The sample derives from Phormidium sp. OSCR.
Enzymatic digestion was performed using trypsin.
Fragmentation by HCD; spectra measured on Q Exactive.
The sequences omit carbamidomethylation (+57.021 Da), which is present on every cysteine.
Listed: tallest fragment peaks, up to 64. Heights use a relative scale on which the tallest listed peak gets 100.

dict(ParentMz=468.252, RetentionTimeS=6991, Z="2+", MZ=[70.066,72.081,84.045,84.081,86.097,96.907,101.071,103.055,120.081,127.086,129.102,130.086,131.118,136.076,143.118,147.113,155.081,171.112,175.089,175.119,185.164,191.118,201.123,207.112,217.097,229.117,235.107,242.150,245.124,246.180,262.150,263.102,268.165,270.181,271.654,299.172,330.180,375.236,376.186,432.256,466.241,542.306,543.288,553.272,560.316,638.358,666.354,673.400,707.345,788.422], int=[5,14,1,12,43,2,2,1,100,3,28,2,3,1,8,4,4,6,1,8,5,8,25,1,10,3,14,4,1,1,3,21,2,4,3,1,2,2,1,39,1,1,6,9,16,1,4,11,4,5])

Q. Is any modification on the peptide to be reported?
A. None to report.

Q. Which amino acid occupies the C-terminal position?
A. Arginine (R)

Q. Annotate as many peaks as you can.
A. 175.119 y_1 +R | 262.150 y_2 +S | 375.236 y_3 +L | 432.256 y_4 +G | 560.316 y_5 +Q | 673.400 y_6 +L | 788.422 y_7 +D | 263.102 b_2 +FD | 376.186 b_3 +L | 245.124 y_2-NH3 | 542.306 y_5-H2O | 543.288 y_5-NH3 | 271.654 y_5-H2O++ | 235.107 a_2 | 143.118 internal GL-CO | 171.112 internal GL | 201.123 internal LS | 229.117 internal DL | 242.150 internal LQ | 299.172 internal LQG | 84.045 imm Q-NH3 | 86.097 imm L/I | 101.071 imm Q | 120.081 imm F

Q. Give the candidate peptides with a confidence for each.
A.
1) FDLQGLSR, 0.99

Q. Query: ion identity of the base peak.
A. m/z 120.081 is assigned as imm F, that is, the immonium ion of phenylalanine.

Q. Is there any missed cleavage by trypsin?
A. Missed sites: 0.